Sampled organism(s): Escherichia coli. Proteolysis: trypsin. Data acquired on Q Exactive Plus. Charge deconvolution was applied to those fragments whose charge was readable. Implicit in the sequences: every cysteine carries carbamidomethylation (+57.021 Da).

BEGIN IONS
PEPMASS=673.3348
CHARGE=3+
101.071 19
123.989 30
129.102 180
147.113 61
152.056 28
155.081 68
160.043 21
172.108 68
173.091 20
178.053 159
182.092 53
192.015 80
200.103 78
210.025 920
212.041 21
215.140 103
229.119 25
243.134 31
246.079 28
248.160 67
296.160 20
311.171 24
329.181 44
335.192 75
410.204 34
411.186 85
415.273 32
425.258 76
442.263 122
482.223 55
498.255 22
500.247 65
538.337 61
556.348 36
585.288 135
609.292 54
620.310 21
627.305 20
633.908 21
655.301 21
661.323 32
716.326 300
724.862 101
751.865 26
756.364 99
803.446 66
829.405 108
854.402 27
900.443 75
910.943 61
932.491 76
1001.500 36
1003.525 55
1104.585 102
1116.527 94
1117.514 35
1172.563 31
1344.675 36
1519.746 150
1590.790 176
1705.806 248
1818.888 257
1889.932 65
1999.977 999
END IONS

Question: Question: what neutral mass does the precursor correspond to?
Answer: First m/z − 1.00728, then × 3: 2016.983 Da.

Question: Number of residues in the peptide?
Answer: Length: 19 residues.

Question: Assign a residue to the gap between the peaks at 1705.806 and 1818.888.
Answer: The match is leucine or isoleucine (L/I): gap 113.082, residue mass 113.084.

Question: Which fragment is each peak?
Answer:
101.07: a1
129.10: y1-18
147.11: y1
155.08: TA-18 internal
172.11: a2
173.09: TA internal
182.09: b2-18
200.10: b2
229.12: LD internal
248.16: y2
296.16: b3-17
335.19: y3
410.20: b4-18
411.19: b4-17
482.22: b5-17
498.26: y4
500.25: b10-18(2+)
585.29: y5
609.29: b7-18
627.31: b7
716.33: y6
724.86: y13(2+)
751.87: b15-18(2+)
756.36: b8-18
829.41: y7
900.44: y8
1001.50: y9
1116.53: y10
1172.56: b12-17
1519.75: y14
1590.79: y15
1705.81: y16
1818.89: y17
1889.93: y18

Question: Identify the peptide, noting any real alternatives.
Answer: QALDAAGFKDTAIMSYSTK [near certain, 99%]

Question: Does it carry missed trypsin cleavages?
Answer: Missed sites: 1, after K9.